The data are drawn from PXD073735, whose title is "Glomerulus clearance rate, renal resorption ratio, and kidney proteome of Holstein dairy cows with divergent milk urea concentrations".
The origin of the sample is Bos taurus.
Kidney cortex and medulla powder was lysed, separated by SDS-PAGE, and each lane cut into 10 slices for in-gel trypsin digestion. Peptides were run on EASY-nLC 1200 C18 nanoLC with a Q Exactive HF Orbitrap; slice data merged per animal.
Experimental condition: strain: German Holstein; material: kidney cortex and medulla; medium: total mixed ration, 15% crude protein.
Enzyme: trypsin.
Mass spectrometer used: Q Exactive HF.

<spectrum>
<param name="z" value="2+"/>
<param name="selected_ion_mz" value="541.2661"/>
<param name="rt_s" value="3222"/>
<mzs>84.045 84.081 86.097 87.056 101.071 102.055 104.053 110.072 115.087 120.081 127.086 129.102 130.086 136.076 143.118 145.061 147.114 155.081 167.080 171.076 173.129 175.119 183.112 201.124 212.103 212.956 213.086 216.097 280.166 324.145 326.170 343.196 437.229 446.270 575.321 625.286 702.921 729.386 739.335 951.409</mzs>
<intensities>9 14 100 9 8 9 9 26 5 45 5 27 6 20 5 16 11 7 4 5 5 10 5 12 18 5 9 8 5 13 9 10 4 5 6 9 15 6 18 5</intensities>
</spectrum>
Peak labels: 343.196: y3, 324.145: b2, 437.229: b3, 625.286: b5, 739.335: b6, 326.170: y3-NH3, 86.097: L/I immonium, 87.056: N immonium, 104.053: M immonium, 110.072: H immonium
Ranked matches: {"HWIGMNPNL": "98%"}
Mods: none
Chemical formula: C49H72N14O12S
Monoisotopic mass: 1080.5175 Da
Error: +0.1 ppm
Neutral mass: 1080.518 Da
Residues the ladder does not order: H1-W2, G4-M5, P7-L9